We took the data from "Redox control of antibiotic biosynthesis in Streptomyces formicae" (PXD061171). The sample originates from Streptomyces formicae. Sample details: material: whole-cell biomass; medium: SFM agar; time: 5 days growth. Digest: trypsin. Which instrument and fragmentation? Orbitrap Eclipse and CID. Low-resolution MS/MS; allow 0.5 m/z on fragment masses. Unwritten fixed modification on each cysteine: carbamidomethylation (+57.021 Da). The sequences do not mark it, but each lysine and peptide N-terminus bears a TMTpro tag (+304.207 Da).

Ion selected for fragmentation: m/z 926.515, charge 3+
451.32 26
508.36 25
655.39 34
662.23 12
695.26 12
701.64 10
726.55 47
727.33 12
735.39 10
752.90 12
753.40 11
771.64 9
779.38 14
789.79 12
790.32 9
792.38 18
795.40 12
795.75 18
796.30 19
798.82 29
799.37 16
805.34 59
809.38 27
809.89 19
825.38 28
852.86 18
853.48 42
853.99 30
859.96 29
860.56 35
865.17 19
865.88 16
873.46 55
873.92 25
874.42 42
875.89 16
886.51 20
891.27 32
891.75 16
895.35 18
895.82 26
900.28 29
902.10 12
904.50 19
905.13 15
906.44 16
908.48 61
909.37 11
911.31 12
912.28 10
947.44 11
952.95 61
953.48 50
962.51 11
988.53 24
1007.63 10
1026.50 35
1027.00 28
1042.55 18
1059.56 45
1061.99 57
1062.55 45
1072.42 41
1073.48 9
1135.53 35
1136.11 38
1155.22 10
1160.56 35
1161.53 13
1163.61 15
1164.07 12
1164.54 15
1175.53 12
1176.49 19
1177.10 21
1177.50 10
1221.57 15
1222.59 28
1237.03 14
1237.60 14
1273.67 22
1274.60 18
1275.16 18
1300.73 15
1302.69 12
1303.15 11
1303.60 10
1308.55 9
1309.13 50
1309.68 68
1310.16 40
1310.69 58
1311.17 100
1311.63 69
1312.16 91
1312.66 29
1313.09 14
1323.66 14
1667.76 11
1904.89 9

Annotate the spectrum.
y1 = 451.32, y2 = 508.36, y3 = 655.39, y4 = 726.55, y5 = 873.46, y6 = 988.53, y7 = 1059.56, y8 = 1160.56, y9 = 1273.67, y10++ = 853.48, y11++ = 911.31, y15++ = 1163.61, b6 = 1072.42, b7++ = 752.90, b8++ = 809.38, b9++ = 859.96, b10++ = 895.35, b11++ = 952.95, b12++ = 1026.50, b13++ = 1061.99, b14++ = 1135.53, b15++ = 1164.54, y11-H2O++ = 902.10, b10-H2O++ = 886.51, b3 or y13+++ = 695.26, y7-NH3 or y13++ = 1042.55, b6 isotope = 1073.48, y8 isotope = 1161.53, y9 isotope = 1274.60

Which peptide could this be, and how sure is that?
FNEYVDKLTADFAFGK 99%

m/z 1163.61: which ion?
m/z 1163.61 is y15++: the last 15 residues (NEYVDKLTADFAFGK), charge 2+.

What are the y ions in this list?
y1, y2, y3, y4, y5, y6, y7, y8, y9, y10, y11 and y15.